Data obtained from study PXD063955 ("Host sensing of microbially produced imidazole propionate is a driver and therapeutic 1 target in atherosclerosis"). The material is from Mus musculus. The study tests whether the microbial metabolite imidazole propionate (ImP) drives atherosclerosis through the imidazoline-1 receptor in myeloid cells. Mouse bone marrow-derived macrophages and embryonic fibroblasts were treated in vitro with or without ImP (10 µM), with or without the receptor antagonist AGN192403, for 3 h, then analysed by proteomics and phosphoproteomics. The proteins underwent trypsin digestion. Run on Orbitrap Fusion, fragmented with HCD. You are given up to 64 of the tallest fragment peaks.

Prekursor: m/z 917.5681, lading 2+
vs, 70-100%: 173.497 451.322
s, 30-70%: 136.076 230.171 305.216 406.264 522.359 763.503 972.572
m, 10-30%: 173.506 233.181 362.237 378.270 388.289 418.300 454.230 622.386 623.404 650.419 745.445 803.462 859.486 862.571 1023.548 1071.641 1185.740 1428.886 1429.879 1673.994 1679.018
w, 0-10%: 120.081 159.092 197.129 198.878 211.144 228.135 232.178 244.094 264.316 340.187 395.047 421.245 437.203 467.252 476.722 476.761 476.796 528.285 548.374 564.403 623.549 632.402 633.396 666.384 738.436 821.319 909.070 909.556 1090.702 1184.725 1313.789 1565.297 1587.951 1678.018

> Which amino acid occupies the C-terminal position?
Lysine, written K.

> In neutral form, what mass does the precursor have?
1833.122 Da, which is the difference m/z − 1.00728 multiplied by 2.

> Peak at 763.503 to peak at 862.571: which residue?
The difference is 99.068, which corresponds to valine (V), residue mass 99.068.

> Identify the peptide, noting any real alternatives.
* [TMTpro]-TPLENLVLQAK[TMTpro] | 0.99

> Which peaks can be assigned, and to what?
ion	m/z
y1	451.32
y2	522.36
y3	650.42
y4	763.50
y5	862.57
y10	1428.89
b1	406.26
b4	745.45
b5	859.49
b6	972.57
b7	1071.64
b8	1184.73
y3-NH3	633.40
a1	378.27
internal-PLE	340.19
internal-PLEN	454.23
internal-PLENLV	666.38
tag ion	305.22